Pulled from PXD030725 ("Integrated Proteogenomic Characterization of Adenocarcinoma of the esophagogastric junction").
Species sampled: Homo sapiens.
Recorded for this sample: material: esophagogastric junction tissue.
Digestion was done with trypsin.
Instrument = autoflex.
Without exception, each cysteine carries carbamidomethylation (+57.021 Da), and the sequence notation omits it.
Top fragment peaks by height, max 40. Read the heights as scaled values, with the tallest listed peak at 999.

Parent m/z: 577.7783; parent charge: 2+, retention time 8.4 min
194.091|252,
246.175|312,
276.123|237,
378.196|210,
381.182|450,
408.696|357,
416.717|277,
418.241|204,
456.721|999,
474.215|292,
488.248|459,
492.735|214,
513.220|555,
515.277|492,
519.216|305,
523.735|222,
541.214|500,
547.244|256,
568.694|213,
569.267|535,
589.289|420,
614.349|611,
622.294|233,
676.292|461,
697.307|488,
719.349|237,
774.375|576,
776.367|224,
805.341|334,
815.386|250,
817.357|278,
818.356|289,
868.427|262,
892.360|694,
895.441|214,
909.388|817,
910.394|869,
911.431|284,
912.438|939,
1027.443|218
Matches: {"TAAHCVGPDVK": "99%"}
PTMs: only the fixed ones; Molecular formula: C48H79N15O16S; Mass error: -11.2 ppm; Cleavages seen: 6 of 10; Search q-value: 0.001; Observed mass: 1153.542 Da; Peptide ends: one end was not made by the enzyme
Matched peaks:
y2 246.175
b4 381.182
a5 513.220
y5 515.277
b5 541.214
p-NH3^2 569.267
y6 614.349
b7 697.307
y7 774.375
b9 909.388
b9+i 910.394
y8 911.431